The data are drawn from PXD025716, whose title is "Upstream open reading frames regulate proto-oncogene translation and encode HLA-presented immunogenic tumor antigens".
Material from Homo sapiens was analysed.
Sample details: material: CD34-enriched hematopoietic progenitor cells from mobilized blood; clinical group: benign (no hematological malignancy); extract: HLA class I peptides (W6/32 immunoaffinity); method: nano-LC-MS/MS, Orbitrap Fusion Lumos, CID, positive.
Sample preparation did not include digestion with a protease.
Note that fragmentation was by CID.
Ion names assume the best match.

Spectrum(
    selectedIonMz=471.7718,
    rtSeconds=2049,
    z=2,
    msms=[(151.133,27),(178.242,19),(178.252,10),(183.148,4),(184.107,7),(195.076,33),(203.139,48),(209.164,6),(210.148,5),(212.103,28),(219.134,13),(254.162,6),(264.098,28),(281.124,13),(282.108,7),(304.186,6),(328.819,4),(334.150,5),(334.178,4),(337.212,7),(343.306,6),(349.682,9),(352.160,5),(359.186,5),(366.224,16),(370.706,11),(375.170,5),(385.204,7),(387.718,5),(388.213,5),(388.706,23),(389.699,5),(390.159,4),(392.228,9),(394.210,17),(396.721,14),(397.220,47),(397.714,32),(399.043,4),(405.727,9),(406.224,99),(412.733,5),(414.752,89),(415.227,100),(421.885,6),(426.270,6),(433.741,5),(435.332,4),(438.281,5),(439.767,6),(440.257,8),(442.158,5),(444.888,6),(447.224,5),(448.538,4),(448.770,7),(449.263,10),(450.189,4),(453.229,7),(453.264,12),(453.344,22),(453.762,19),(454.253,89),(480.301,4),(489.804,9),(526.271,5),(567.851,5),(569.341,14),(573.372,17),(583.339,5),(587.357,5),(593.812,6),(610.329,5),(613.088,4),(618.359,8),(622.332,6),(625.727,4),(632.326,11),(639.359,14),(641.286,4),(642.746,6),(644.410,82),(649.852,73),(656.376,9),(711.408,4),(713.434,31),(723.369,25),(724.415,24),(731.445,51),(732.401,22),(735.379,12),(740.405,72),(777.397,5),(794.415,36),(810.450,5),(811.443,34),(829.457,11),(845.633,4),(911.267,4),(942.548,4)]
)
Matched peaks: 203.139 y2 +AL, 304.186 y3 +T, 573.372 y5 +RL, 644.410 y6 +A, 731.445 y7 +S, 366.224 y7(2+), 414.752 y8(2+) +P, 212.103 b2 +NP, 526.271 b5 +SAR, 639.359 b6 +L, 740.405 b7 +T, 370.706 b7(2+), 811.443 b8 +A, 406.224 b8(2+), 713.434 y7-H2O, 195.076 b2-NH3, 281.124 b3-H2O, 282.108 b3-NH3, 352.160 b4-H2O, 622.332 b6-NH3, 794.415 b8-NH3, 397.220 b8-H2O(2+), 397.714 b8-NH3(2+), 184.107 a2
Best match: NPSARLTAL (0.99)
Mods: none; Monoisotopic mass: 941.5294 Da; Error: -0.4 ppm; Intensity explained: 47%; Backbone bonds with an ion: 8 of 8; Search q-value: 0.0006; Neutral mass: 941.529 Da; Stretches of unproven order: none